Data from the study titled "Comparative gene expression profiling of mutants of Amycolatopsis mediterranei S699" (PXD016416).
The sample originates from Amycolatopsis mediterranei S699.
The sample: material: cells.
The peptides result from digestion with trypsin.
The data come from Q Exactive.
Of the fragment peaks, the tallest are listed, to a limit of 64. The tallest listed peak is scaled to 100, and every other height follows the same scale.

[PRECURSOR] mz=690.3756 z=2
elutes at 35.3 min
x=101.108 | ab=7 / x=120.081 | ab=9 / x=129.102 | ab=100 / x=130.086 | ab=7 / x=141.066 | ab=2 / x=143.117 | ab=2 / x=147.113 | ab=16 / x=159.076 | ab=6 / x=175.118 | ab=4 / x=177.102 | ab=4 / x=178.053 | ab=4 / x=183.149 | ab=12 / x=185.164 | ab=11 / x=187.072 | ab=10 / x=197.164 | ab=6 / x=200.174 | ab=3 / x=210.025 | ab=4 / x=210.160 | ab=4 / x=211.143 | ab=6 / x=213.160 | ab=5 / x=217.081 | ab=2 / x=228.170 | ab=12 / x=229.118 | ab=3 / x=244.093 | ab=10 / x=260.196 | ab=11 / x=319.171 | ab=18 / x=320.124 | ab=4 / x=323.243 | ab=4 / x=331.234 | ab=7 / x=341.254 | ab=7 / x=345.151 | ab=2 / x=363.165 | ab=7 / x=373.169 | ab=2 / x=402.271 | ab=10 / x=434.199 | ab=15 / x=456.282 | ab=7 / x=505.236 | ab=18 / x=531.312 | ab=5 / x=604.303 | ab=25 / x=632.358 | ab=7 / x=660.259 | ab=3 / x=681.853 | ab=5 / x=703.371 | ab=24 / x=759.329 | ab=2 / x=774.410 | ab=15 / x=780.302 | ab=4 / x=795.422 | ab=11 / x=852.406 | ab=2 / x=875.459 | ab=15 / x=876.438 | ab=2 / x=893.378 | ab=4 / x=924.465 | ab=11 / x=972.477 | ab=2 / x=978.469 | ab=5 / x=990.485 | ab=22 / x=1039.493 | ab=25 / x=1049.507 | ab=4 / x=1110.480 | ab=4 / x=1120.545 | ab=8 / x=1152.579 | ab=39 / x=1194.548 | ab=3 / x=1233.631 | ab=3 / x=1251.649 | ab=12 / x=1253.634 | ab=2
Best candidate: KVIDEYTEAALK - 0.99
Modified residues: none
Elemental formula: C62H102N14O21
Precursor mass error: +1.6 ppm
Share of listed intensity explained: 54%
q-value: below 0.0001
Source protein: Membrane spanning protein (RAM_02195, A0A9R0NQV5)
Organism: Amycolatopsis mediterranei
Precursor neutral mass: 1378.737 Da
Residues the ladder does not order: none
Peak annotations:
a1	101.108
y1-H2O	129.102
y1-NH3	130.086
y1	147.113
a2	200.174
b2-H2O	210.160
b2-NH3	211.143
b2	228.170
y2	260.196
b3-H2O	323.243
y3	331.234
b3	341.254
int TEAA	373.169
y4	402.271
b4	456.282
y5	531.312
y6	632.358
precursor-NH3^2+	681.853
y7	795.422
y8	924.465
b8	978.469
y9	1039.493
b9	1049.507
b10	1120.545
y10	1152.579
b11	1233.631
y11	1251.649
Probable co-eluting peptide: GEGFDTAVVADGSR (2+, m/z 690.82): y1 175.118, b2 187.072, b3 244.093, y3 319.171, y4 434.199, y5 505.236, y6 604.303, y7 703.371, y8 774.410, y9 875.459, y10 990.485